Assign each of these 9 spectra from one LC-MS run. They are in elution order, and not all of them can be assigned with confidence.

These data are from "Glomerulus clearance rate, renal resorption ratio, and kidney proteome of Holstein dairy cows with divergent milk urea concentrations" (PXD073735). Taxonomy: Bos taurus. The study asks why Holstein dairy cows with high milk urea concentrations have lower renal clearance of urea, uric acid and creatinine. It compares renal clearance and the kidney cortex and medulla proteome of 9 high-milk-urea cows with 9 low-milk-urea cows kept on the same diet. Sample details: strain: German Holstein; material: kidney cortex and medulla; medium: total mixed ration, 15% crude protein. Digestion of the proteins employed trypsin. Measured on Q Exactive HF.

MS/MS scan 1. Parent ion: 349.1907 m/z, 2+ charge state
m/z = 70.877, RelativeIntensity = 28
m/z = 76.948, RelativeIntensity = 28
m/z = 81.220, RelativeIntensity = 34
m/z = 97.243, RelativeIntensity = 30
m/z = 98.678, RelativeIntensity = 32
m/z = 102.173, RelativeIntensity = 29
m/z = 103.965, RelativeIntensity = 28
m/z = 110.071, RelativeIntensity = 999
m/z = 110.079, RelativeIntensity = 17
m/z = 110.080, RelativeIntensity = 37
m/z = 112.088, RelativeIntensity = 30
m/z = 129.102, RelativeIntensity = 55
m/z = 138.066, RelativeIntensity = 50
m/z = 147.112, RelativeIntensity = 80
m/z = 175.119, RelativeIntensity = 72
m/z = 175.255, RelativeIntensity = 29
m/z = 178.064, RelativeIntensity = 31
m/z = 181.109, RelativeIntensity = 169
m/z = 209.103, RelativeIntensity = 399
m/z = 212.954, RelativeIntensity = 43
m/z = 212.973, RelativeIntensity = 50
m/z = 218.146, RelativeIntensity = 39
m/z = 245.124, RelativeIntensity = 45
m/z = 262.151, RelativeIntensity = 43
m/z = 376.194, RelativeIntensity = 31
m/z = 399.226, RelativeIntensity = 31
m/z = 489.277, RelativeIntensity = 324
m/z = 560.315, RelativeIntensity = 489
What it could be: {"HASGIGR": "25%", "anything else": "75%"}
Observed mass: 696.367 Da
Fragment matches: 110.071 is imm(H); 112.088 is imm(R-NH3); 175.119 is y1+; 181.109 is a2+; 209.103 is b2+; 489.277 is y5+; 560.315 is y6+

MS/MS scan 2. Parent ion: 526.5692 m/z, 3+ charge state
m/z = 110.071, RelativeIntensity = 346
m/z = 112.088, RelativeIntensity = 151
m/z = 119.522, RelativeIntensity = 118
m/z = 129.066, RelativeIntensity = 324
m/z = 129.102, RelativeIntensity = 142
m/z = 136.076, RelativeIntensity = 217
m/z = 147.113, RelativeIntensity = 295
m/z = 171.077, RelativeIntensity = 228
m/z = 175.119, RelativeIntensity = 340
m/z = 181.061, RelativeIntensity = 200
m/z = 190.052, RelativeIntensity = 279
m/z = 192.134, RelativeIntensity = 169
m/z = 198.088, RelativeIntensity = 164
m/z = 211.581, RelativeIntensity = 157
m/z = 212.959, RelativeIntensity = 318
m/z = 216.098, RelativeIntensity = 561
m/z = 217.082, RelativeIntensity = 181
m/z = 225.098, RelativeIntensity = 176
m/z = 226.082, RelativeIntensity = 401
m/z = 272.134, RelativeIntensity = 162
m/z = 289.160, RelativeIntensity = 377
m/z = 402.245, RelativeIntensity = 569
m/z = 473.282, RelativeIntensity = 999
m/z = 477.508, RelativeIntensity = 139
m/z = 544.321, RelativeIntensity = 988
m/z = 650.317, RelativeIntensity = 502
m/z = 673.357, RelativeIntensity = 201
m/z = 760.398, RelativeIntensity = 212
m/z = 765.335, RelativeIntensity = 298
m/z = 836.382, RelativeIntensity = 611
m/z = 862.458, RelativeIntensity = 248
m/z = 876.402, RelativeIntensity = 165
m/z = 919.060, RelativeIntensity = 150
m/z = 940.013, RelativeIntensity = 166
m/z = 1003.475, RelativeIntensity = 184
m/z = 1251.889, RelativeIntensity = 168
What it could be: unidentified
Observed mass: 1576.686 Da

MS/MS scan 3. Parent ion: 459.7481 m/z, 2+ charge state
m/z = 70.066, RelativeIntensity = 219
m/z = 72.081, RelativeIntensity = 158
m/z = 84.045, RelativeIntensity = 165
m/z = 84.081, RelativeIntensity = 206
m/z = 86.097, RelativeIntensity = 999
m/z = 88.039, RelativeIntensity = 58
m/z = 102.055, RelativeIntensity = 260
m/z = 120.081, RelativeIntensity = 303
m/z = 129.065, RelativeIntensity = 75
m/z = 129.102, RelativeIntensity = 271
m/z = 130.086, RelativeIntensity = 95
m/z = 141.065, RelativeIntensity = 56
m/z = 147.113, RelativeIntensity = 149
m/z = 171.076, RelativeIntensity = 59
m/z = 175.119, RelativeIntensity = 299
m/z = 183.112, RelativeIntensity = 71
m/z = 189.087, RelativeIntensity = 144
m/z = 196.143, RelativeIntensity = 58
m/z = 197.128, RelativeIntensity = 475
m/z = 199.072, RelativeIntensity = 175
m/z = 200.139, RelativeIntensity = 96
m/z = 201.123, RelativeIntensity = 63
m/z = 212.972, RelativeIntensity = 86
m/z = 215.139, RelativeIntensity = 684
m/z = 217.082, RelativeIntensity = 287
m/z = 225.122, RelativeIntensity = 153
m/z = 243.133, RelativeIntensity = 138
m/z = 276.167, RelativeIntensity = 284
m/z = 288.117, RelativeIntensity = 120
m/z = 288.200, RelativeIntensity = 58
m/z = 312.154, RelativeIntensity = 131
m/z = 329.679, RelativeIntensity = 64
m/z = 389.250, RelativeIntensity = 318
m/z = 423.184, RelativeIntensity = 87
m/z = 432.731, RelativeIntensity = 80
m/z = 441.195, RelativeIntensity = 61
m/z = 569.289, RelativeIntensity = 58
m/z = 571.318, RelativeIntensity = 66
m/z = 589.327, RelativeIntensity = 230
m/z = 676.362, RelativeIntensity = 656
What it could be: {"ELSEALTR": "80%", "anything else": "20%"}
Observed mass: 917.482 Da
Fragment matches: 84.045 is imm(E-H2O); 86.097 is imm(L/I); 102.055 is a1+; 175.119 is y1+; 183.112 is int LS-H2O; 189.087 is int SE-CO; 199.072 is int SE-H2O; 201.123 is int LS; 215.139 is a2+; 217.082 is int SE; 225.122 is b2-H2O+; 243.133 is b2+; 276.167 is y2+; 288.117 is int SEA; 312.154 is b3-H2O+; 329.679 is y6-H2O++; 389.250 is y3+; 441.195 is b4-H2O+; 571.318 is y5-H2O+; 589.327 is y5+; 676.362 is y6+

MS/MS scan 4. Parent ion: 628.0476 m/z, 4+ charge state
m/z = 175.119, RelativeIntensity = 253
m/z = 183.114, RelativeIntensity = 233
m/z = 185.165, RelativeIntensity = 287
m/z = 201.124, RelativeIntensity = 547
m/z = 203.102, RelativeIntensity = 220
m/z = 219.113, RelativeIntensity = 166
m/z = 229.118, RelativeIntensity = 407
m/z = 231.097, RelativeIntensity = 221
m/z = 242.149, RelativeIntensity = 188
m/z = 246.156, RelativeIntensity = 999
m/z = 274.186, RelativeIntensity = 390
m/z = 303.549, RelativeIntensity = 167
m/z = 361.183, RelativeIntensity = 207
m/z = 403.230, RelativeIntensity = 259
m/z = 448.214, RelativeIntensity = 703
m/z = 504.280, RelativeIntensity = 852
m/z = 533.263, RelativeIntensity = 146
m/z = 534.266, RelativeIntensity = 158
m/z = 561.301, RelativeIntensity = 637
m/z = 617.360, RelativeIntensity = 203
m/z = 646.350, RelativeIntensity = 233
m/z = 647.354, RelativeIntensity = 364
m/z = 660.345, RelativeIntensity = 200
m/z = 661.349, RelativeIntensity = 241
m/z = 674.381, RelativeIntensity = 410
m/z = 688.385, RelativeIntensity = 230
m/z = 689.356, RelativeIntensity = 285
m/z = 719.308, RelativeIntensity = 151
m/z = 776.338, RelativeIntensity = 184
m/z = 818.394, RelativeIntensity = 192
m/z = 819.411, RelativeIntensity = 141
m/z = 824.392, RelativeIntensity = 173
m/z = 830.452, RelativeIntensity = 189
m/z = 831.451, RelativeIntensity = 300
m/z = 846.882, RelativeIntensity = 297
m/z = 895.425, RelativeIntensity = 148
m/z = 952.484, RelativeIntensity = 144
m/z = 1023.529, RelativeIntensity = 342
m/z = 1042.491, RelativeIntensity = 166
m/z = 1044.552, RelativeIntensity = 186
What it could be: no confident match
Observed mass: 2508.161 Da

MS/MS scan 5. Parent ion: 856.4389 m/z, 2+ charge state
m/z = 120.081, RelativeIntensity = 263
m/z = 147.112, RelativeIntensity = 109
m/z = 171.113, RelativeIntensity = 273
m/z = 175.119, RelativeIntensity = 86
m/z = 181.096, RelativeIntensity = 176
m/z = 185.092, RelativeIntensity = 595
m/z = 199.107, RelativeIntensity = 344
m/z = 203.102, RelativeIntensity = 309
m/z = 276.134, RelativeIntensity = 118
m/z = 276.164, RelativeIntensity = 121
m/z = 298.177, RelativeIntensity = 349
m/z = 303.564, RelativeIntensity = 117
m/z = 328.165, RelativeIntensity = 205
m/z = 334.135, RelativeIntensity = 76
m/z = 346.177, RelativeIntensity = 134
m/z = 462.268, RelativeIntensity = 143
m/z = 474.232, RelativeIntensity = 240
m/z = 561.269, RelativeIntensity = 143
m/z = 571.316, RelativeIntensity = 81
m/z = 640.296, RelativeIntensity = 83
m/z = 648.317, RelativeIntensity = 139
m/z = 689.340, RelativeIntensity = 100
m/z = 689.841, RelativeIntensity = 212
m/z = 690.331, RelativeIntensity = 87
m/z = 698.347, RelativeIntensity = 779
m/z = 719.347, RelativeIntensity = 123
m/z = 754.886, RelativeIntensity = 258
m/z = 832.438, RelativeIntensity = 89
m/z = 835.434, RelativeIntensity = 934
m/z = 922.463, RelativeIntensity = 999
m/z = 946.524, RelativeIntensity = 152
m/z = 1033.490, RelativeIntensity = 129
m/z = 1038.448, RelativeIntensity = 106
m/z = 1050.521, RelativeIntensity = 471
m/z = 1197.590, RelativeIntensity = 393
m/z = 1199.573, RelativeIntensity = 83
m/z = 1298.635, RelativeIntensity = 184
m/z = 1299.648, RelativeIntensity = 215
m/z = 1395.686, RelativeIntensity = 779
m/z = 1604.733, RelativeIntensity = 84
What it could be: not identified
Observed mass: 1710.863 Da
Several fragments fit a peptide of similar m/z: TTLPTFQSPEFSVTR [z=2] - 175.119 is y1+; 203.102 is b2+; 276.164 is y2+; 462.268 is y4+; 835.434 is y7+; 922.463 is y8+; 1050.521 is y9+; 1197.590 is y10+; 1298.635 is y11+; 1395.686 is y12+

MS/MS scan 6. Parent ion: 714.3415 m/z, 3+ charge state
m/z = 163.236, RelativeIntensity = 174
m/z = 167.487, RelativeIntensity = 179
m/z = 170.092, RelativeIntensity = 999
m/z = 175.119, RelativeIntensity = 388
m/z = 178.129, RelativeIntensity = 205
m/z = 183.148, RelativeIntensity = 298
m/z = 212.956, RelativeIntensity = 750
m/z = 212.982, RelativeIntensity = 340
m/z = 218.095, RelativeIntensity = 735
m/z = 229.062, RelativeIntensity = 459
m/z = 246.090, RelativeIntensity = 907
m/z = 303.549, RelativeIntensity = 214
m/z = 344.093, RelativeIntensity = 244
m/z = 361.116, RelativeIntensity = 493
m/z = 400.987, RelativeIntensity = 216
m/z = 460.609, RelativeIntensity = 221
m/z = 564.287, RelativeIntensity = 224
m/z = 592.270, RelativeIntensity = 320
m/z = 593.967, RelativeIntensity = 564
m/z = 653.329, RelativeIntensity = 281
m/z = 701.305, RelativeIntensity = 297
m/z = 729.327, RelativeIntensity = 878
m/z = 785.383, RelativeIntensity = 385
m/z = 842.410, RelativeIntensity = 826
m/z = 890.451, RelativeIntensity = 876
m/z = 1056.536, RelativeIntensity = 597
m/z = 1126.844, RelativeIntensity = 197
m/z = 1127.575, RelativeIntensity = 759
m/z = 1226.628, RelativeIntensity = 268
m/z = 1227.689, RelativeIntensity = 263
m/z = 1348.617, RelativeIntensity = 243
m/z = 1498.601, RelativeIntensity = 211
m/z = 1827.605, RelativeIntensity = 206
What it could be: unknown
Observed mass: 2140.003 Da

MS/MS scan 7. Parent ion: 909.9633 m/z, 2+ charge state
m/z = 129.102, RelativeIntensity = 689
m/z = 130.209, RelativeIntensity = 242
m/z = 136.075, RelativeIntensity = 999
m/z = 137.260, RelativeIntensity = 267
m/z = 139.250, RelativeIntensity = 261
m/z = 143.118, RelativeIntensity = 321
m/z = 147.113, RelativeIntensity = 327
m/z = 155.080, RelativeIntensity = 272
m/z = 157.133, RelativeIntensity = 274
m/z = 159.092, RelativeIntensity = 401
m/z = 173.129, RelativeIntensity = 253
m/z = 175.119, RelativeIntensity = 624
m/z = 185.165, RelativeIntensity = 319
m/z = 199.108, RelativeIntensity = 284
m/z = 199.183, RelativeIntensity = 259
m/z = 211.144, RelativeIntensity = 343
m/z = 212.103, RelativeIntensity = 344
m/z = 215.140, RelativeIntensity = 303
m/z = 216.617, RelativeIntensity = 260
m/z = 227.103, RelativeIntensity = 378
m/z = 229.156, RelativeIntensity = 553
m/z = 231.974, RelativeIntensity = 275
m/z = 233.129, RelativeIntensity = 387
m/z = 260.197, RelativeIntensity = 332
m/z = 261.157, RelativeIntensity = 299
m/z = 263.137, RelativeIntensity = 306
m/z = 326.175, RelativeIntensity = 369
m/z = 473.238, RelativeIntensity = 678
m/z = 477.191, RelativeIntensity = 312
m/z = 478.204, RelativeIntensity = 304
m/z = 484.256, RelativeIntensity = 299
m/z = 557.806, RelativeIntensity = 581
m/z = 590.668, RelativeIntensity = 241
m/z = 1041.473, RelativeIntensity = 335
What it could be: no peptide assigned
Observed mass: 1817.912 Da

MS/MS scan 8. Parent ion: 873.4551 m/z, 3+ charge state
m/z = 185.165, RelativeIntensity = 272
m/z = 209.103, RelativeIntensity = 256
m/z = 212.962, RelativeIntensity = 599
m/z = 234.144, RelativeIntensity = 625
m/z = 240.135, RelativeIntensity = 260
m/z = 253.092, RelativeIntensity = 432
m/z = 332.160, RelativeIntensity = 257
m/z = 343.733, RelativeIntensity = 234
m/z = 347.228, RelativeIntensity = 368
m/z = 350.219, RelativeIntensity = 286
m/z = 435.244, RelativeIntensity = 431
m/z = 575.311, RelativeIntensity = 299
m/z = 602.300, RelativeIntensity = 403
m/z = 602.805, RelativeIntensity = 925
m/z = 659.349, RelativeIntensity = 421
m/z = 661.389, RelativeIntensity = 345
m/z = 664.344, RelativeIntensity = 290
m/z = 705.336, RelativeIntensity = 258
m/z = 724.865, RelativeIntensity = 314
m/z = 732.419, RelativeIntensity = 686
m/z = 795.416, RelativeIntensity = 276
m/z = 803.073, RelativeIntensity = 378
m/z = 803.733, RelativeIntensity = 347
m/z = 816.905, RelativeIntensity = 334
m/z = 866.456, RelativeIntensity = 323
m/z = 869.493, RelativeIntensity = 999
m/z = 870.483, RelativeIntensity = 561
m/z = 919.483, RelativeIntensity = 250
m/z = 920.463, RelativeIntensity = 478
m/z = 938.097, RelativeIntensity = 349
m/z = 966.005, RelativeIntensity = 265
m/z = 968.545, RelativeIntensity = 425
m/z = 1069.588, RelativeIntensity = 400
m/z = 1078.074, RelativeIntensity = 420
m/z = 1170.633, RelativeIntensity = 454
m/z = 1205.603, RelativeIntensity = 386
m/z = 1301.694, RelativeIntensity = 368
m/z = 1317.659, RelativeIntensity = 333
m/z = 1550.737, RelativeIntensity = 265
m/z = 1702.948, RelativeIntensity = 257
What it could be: no confident match
Observed mass: 2617.343 Da
Several fragments fit a peptide of similar m/z: VIHDHFGIVEGLMTTVHAITATQK [z=3] - 350.219 is b3+; 602.300 is b5+; 661.389 is y6+; 919.483 is b8+; 1301.694 is y12+

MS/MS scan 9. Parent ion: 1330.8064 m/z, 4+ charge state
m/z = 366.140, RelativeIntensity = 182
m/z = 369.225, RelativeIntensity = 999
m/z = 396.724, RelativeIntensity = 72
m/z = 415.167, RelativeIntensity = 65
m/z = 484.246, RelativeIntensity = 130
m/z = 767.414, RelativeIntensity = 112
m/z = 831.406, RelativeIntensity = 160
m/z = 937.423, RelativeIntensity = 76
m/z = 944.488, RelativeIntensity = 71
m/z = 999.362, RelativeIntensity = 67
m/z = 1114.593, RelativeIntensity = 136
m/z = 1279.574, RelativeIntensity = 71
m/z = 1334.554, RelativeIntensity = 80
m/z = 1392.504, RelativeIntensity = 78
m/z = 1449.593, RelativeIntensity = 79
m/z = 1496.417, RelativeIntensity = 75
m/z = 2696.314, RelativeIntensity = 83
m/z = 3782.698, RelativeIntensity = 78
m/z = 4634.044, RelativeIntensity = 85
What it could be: none found
Observed mass: 5319.196 Da